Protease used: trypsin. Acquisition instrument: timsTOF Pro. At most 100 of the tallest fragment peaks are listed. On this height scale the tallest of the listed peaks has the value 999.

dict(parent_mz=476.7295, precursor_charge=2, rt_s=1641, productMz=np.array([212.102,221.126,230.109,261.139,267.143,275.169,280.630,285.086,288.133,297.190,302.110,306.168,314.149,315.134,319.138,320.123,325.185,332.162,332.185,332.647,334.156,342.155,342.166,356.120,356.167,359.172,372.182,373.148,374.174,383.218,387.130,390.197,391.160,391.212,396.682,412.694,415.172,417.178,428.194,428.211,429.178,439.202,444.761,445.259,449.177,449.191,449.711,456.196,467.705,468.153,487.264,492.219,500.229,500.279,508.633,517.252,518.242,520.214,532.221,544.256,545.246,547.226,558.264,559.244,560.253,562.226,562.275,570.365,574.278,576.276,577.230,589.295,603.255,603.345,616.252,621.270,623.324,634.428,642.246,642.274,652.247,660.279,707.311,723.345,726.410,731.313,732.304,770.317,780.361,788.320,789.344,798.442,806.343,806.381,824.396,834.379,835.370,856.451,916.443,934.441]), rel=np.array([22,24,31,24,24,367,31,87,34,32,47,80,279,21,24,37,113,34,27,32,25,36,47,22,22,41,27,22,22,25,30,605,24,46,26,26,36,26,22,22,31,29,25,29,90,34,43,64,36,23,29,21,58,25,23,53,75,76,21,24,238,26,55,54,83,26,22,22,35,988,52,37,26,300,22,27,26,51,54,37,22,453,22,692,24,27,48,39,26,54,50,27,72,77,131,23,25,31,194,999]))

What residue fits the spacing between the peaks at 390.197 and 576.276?
A gap of 186.079 fits tryptophan (W), residue mass 186.079.

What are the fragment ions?
ion	m/z
y(3)	275.169
y(4)	390.197
y(5)	576.276
y(6)	723.345
y(7)	824.396
y(7)++	412.694
b(7)	806.343
y(4)-H2O	372.182
y(5)-H2O	558.264
y(5)-NH3	559.244
y(7)-H2O	806.381
b(2)-H2O	212.102
b(3)-H2O	359.172
b(4)-H2O	545.246
b(5)-H2O	660.279
b(6)-H2O	731.313
b(6)-NH3	732.304
int. FW	334.156
int. WDA	373.148
int. FWDA	520.214

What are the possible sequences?
- QTFWDAGK	near certain